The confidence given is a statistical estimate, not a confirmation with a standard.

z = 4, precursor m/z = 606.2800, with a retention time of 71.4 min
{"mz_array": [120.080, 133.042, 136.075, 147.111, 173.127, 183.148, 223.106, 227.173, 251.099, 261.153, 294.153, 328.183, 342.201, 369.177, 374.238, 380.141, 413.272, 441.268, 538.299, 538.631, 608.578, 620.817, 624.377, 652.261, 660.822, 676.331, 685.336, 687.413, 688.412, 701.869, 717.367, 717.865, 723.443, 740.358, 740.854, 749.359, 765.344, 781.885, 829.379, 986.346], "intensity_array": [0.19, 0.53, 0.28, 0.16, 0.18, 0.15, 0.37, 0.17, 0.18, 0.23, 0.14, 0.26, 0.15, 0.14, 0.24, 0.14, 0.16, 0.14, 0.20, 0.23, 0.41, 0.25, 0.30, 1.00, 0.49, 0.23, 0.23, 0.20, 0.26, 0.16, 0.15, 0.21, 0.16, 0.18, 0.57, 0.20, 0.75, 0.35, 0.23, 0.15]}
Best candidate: GHVGADDLC[Carbamidomethyl]QEC[Carbamidomethyl]EDIVHILNK [almost certain, 99%]
Elemental formula: C100H160N30O36S2; Calculated monoisotopic mass: 2421.1053 Da; Precursor mass error: -5.9 ppm; Intensity explained: 54%; Cleavages seen: 11 of 20; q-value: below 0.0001; Cleavage: one end was not made by the enzyme
Peaks accounted for: 147.111 -> y1, 261.153 -> y2, 374.238 -> y3, 624.377 -> y5, 723.443 -> y6, 620.817 -> y10^2, 685.336 -> y11^2, 749.359 -> y12^2, 829.379 -> y13^2, 294.153 -> b3, 652.261 -> b7, 765.344 -> b8, 676.331 -> y11-H2O^2, 740.358 -> y12-H2O^2, 740.854 -> y12-NH3^2, 227.173 -> IL internal, 328.183 -> DIV internal, 133.042 -> C(cam) immonium

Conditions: The sample under study is from Homo sapiens. Peptides were produced with trypsin as the protease. Which instrument and fragmentation? Q Exactive and HCD.